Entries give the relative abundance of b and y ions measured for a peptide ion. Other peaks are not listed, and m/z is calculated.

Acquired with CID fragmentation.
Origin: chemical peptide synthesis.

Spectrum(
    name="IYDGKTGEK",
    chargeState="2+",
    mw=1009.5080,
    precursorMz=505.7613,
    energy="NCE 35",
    mz=[147.113,276.155,277.155,310.174,333.177,367.688,392.182,432.709,434.225,449.203,562.320,577.298,619.341,678.346,734.368,735.367,864.410,897.431],
    y=[2,1,16,1,2,10,8,3,8,46,3,3,21,2,100,29,8,17],
    annotation=["y1","y2","b2","y6^2","y3","y7^2","b3","b8^2","y4","b4","y5","b5","y6","b6","y7","b7","b8","y8"]
)

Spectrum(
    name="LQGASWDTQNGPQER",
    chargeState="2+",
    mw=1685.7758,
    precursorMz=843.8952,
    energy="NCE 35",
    mz=[242.150,299.171,304.162,370.208,432.220,457.241,529.273,586.294,615.779,643.320,659.295,694.813,700.337,723.324,758.347,787.353,828.396,859.394,929.444,987.453,1044.470,1101.496,1158.517,1230.550,1255.570,1317.582,1383.629,1388.619,1445.640,1512.671],
    y=[3,9,7,10,2,4,47,100,6,12,5,2,69,38,34,13,39,6,72,17,85,24,13,45,2,53,6,6,47,11],
    annotation=["b2","b3","y2","b4","y3","b5","y4","y5","y10^2","b6","y11^2","y12^2","y6","y13^2","b7","y14^2","y7","b8","y8","b9","y9","b10","b11","y10","b12","y11","b13","y12","y13","b14"]
)

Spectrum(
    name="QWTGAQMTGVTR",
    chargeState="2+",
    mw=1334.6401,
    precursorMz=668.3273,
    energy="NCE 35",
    mz=[276.167,315.145,432.257,511.258,533.304,544.251,604.298,664.345,792.403,863.440,920.462,1021.510],
    y=[36,18,64,73,73,9,9,9,100,18,64,82],
    annotation=["y2","b2","y4","y10^2","y5","b5","y11^2","y6","y7","y8","y9","y10"]
)

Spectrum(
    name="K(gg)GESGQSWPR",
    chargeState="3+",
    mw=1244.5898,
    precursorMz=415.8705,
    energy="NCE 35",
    mz=[175.119,215.108,229.629,272.172,273.145,287.135,300.167,337.174,351.164,365.685,394.680,409.201,429.209,458.251,473.723,487.720,502.233,516.241,536.246,545.283,573.263,701.321,788.353],
    y=[3,1,5,33,20,3,2,10,52,1,23,100,4,35,4,15,3,5,2,46,10,8,2],
    annotation=["y1","b3^2","y3^2","y2","y4^2","b5^2","b2","y5^2","b6^2","y6^2","b7^2","y7^2","b3","y3","y8^2","b8^2","y9^2","b4","b9^2","y4","b5","b6","b7"]
)

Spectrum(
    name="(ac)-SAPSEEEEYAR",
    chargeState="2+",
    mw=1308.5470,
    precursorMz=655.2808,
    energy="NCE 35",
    mz=[246.156,409.219,514.214,538.262,555.241,590.759,643.257,667.305,772.300,796.347,901.342,925.390,1012.422,1064.406,1109.475,1135.443],
    y=[3,4,1,3,100,31,4,5,3,6,3,2,1,4,4,5],
    annotation=["y2","y3","b5","y4","y9^2","y10^2","b6","y5","b7","y6","b8","y7","y8","b9","y9","b10"]
)

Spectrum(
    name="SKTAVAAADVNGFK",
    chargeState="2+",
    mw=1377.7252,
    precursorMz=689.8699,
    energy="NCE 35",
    mz=[216.134,294.181,315.184,317.182,350.703,351.203,375.693,388.219,408.217,411.211,446.730,457.751,465.246,487.287,496.264,514.772,531.783,543.283,558.325,564.314,582.306,616.817,629.362,646.354,679.341,700.399,750.378,815.426,821.415,892.452,914.494,991.521,1028.537,1062.558,1085.559,1163.605,1232.627],
    y=[16,3,7,7,2,6,4,7,3,4,8,4,15,29,5,7,7,19,30,20,9,14,28,18,23,10,36,14,66,100,8,34,4,34,4,39,11],
    annotation=["b2","y2","b7^2","b3","b8^2","y3","y7^2","b4","b9^2","y8^2","y9^2","b10^2","y4","b5","y10^2","b11^2","y11^2","b12^2","b6","y5","y12^2","b13^2","b7","y13^2","y6","b8","y7","b9","y8","y9","b10","y10","b11","y11","b12","y12","b13"]
)

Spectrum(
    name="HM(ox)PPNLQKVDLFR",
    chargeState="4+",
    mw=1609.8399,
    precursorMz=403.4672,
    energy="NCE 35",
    mz=[161.597,175.119,218.139,240.107,259.825,275.653,285.102,297.129,302.512,321.501,322.187,325.187,340.206,353.671,354.524,378.221,382.154,389.235,392.866,410.572,417.700,435.271,442.922,453.264,481.747,491.934,509.806,531.282,550.298,566.827,588.795,593.250,645.337,649.367,706.334],
    y=[1,5,7,6,2,11,7,36,5,1,33,7,12,25,10,2,17,32,7,2,2,15,2,62,7,11,100,18,20,25,17,30,1,2,2],
    annotation=["y2^2","y1","y3^2","b4^2","y6^3","y4^2","b2","b5^2","y7^3","b8^3","y2","y5^2","y8^3","b6^2","b9^3","y9^3","b3","y6^2","b10^3","y10^3","b7^2","y3","y11^3","y7^2","b8^2","y12^3","y8^2","b9^2","y4","y9^2","b10^2","b5","b11^2","y5","b6"]
)

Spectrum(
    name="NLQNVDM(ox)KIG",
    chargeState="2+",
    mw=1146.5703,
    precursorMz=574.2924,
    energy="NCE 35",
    mz=[356.193,460.729,464.254,470.236,480.234,517.271,536.776,684.331,792.392,831.367,920.451,959.461],
    y=[14,10,5,10,100,5,100,5,10,10,10,43],
    annotation=["b3","y8^2","y4","b4","b8^2","y9^2","b9^2","b6","y7","b7","y8","b8"]
)

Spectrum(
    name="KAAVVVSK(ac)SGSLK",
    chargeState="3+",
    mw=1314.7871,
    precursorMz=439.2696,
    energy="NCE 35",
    mz=[147.113,185.626,235.160,246.145,260.197,284.694,328.211,331.198,347.229,370.245,374.714,404.250,413.263,424.248,456.779,469.313,473.782,485.290,491.282,523.316,528.806,558.835,568.382,585.348,594.353,655.414,661.388,748.420,825.519,847.488],
    y=[5,1,3,3,5,28,17,8,9,13,86,73,26,51,19,100,10,7,69,2,6,4,58,13,3,6,18,64,1,5],
    annotation=["y1","b4^2","b5^2","y5^2","y2","b6^2","b7^2","y6^2","y3","b4","y7^2","y4","b8^2","y8^2","b9^2","b5","y9^2","b10^2","y5","y10^2","b11^2","y11^2","b6","b12^2","y12^2","b7","y6","y7","b8","y8"]
)